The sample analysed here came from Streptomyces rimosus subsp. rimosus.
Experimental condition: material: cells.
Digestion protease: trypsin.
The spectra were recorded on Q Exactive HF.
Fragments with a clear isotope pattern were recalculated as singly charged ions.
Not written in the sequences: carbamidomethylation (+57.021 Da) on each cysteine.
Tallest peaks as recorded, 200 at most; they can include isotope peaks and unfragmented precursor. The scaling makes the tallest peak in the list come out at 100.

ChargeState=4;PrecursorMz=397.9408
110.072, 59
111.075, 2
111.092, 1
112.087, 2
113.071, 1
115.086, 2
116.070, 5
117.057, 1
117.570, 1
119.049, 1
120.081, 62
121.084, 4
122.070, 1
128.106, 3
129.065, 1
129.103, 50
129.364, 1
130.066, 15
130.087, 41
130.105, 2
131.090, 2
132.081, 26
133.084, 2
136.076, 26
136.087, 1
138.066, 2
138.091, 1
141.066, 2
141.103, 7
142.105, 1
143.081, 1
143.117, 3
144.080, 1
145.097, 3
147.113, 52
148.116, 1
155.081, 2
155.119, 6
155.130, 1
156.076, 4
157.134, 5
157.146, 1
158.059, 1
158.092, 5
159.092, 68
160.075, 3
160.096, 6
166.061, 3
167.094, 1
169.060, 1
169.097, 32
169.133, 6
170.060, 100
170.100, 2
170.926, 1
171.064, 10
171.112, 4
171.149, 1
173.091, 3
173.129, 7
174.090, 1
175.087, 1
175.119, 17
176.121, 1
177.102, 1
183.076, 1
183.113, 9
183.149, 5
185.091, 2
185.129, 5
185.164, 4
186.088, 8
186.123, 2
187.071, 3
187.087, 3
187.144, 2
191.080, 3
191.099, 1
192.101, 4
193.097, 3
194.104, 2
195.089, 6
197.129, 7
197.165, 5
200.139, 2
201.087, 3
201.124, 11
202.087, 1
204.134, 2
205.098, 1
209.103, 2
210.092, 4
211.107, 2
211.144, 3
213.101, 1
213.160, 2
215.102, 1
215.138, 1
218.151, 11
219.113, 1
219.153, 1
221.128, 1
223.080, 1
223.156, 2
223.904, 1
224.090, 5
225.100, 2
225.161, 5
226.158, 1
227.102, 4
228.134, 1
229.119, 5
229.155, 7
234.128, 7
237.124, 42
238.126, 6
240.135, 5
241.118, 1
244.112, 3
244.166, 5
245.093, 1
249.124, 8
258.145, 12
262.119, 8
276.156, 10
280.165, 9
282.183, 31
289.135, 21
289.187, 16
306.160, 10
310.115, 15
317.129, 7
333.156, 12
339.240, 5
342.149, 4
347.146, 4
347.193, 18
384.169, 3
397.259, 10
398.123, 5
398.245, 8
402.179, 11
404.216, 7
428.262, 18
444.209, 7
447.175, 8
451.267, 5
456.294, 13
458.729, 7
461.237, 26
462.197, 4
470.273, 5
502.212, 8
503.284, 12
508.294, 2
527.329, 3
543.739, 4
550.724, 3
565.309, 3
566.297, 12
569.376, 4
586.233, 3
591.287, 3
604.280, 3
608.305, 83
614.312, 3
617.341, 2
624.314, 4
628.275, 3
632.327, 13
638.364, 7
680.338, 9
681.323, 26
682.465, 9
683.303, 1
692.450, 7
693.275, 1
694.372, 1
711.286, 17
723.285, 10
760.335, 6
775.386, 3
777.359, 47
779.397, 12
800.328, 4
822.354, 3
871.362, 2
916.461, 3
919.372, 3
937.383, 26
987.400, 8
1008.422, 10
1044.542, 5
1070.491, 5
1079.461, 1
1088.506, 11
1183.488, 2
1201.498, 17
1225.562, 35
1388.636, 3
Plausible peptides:
1) VTYHGN(+0.98)HFEVDAAK, highly likely
Theoretical neutral mass: 1587.7318 Da | Precursor error: +1.5 ppm | Intensity explained: 31% | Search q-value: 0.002 | Organism: Streptomyces rimosus | Observed mass: 1587.734 Da
Interpreted peaks: 110.072: immonium H | 111.075: immonium H iso1 | 120.081: immonium F | 121.084: immonium F iso1 | 129.103: y1-H2O | 130.087: y1-NH3 | 131.090: y1-NH3 iso1 | 136.076: immonium Y | 145.097: y3^2+ | 147.113: y1 | 148.116: y1 iso1 | 173.129: a2 | 183.113: b2-H2O | 200.139: y2-H2O | 201.124: b2 | 218.151: y2 | 219.153: y2 iso1 | 289.187: y3 | 306.160: y8^3+ | 310.115: internal-HGN(+0.98) | 384.169: internal-TYH-H2O | 402.179: internal-TYH | 404.216: y4 | 447.175: internal-HGN(+0.98)H | 458.729: y8^2+ | 503.284: y5 | 543.739: b9^2+ | 604.280: y11-H2O^2+ | 614.312: y6-H2O | 632.327: y6 | 779.397: y7 | 916.461: y8 | 1070.491: y10-H2O | 1088.506: y10 | 1225.562: y11 | 1388.636: y12